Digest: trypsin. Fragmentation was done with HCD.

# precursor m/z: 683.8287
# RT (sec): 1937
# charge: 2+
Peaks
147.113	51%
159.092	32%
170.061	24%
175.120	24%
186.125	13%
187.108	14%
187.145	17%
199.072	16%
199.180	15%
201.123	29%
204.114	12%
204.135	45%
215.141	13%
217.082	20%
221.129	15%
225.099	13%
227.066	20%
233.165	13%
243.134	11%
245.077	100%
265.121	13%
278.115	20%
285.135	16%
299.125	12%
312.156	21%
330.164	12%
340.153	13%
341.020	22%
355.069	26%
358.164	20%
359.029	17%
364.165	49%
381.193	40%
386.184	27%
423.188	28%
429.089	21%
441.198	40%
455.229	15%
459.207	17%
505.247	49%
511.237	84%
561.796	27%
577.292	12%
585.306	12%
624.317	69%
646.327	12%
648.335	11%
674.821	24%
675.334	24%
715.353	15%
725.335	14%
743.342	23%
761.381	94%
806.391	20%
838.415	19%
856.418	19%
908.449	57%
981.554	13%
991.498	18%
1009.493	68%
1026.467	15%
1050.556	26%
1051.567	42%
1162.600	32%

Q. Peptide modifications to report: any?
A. Yes. Reportable: carbamidomethylation on C9.

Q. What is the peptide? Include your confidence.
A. EDITFHLFC[Carbamidomethyl]GK, probability 99%

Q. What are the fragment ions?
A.
m/z 147.113: y1
m/z 186.125: y2-18
m/z 187.108: y2-17
m/z 187.145: internal IT-28
m/z 204.135: y2
m/z 215.141: internal IT
m/z 217.082: a2
m/z 227.066: b2-18
m/z 245.077: b2
m/z 285.135: internal FH
m/z 330.164: a3
m/z 340.153: b3-18
m/z 358.164: b3
m/z 364.165: y3
m/z 381.193: y6^2
m/z 386.184: internal TFH
m/z 441.198: b4-18
m/z 459.207: b4
m/z 505.247: y8^2
m/z 511.237: y4
m/z 561.796: y9^2
m/z 624.317: y5
m/z 674.821: parent-18^2
m/z 725.335: b6-18
m/z 743.342: b6
m/z 761.381: y6
m/z 838.415: b7-18
m/z 856.418: b7
m/z 908.449: y7
m/z 991.498: y8-18
m/z 1009.493: y8

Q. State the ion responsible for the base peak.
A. m/z 245.077 corresponds to b2, i.e. the first 2 residues (ED), charge 1+.

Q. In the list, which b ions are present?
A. b2, b3, b4, b6 and b7.